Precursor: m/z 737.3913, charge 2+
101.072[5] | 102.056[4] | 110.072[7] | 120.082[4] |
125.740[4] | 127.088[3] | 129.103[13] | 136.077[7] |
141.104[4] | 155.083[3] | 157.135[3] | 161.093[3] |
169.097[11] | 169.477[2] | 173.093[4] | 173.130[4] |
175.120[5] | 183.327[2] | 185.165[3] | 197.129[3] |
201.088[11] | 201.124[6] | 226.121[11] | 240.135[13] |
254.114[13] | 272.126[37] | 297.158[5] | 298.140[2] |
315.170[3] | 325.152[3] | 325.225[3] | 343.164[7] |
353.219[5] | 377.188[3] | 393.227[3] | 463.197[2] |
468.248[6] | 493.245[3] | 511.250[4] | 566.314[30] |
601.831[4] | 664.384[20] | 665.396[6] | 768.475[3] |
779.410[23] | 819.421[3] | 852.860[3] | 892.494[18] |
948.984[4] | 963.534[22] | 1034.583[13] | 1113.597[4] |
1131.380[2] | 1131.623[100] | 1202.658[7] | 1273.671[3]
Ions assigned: 1131.623 y11 | 272.126 b3 | 566.314 y11(2+) | 779.410 y7 | 963.534 y9 | 664.384 y6 | 892.494 y8 | 254.114 b3-H2O | 240.135 internal AAP | 169.097 internal AP | 201.088 b2 | 1202.658 y12 | 343.164 b4 | 468.248 internal PAAID | 175.120 y1 | 353.219 internal PAAI | 601.831 y12(2+) | 141.104 internal AP-CO | 102.056 a1 | 173.093 a2 | 120.082 immonium F | 511.250 b6 | 493.245 b6-H2O | 325.152 b4-H2O | 315.170 a4 | 393.227 y3
Peptide: EAAAPAAIDGLTAFR (firm)
Matched intensity: 73%
Bonds covered: 9 of 14
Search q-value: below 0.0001
Source protein: L-glutamate gamma-semialdehyde dehydrogenase (C3Y92_01280, A0A4V0YQD7)
Protein positions: 466-480
Residues the ladder does not order: E1-A2, P5-A6, G10-T12, A13-F14

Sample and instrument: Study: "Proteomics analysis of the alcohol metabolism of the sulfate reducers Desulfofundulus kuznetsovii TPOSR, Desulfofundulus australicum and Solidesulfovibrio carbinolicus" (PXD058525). Conditions of this sample: material: cells; genotype: wild type; treatment: electron donor: ethanol; dose: 20 mM; medium: sulfate basal medium with cobalt and vitamin B12; time: mid-exponential phase. The peptides come from proteins digested with trypsin. How were the spectra acquired? On Orbitrap Exploris 480, using HCD.